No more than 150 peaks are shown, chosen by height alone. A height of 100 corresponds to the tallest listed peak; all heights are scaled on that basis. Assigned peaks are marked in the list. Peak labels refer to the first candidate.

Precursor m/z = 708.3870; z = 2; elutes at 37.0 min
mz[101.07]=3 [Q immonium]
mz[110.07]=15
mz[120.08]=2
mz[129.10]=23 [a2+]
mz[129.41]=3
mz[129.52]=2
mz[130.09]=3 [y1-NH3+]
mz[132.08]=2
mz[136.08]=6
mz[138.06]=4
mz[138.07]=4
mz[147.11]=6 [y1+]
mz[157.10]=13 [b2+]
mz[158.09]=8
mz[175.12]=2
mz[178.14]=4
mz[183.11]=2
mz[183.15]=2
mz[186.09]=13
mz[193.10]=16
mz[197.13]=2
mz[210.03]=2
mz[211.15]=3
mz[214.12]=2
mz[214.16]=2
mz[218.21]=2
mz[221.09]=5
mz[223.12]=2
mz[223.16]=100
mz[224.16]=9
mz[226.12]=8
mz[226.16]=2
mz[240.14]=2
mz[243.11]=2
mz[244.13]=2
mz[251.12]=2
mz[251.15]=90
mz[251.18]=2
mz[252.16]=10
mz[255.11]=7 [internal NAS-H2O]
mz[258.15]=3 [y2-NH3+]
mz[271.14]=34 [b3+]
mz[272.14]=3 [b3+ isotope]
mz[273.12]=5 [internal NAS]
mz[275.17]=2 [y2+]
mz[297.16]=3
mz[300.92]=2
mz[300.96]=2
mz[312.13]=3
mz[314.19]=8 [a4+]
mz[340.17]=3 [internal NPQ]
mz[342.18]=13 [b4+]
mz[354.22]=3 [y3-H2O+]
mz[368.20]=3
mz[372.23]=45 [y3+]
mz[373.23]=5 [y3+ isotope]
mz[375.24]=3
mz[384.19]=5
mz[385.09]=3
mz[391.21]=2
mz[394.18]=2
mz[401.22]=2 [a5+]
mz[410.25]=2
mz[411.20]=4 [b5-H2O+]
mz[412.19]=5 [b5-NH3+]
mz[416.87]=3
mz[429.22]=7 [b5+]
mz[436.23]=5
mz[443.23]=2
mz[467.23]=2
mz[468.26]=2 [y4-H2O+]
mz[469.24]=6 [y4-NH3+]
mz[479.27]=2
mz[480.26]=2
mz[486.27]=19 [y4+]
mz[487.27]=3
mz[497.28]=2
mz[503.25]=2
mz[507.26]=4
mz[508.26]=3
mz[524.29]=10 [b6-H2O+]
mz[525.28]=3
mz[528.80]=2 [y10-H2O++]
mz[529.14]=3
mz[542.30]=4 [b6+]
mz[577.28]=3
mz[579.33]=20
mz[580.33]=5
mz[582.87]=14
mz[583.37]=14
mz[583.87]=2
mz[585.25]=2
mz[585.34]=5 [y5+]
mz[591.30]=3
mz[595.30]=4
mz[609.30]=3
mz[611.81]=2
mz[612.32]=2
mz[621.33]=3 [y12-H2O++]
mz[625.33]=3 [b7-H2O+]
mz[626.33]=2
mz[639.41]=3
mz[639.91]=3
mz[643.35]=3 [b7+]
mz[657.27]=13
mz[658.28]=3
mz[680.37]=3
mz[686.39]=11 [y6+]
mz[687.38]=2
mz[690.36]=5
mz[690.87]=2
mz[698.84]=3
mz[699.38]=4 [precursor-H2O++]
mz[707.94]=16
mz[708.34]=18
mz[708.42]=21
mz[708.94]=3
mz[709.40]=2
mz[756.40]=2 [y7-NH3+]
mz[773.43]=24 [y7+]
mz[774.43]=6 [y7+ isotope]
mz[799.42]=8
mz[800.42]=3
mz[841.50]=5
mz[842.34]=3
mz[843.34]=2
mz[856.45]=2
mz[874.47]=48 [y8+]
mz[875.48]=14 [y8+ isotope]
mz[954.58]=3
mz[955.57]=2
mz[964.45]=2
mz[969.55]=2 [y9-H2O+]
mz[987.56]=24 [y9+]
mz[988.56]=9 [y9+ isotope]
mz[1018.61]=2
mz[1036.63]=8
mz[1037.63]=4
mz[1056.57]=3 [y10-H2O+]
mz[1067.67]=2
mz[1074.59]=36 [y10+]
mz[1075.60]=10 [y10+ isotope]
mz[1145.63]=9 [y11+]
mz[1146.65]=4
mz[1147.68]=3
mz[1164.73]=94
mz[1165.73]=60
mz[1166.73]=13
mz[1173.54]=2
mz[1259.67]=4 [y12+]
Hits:
1) GVNASLTSTVNPQK (0.99)
PTMs: none
Chemical formula: C59H102N18O22
Theoretical neutral mass: 1414.7416 Da
Bond coverage: 12 of 13
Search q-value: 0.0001
Measured neutral mass: 1414.759 Da
Stretches of unproven order: G1-V2

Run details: The sample: material: bacterial cells; medium: meat simulation medium; time: exponential growth phase. Digestion was done with trypsin. Run on Q Exactive HF-X, fragmented with HCD.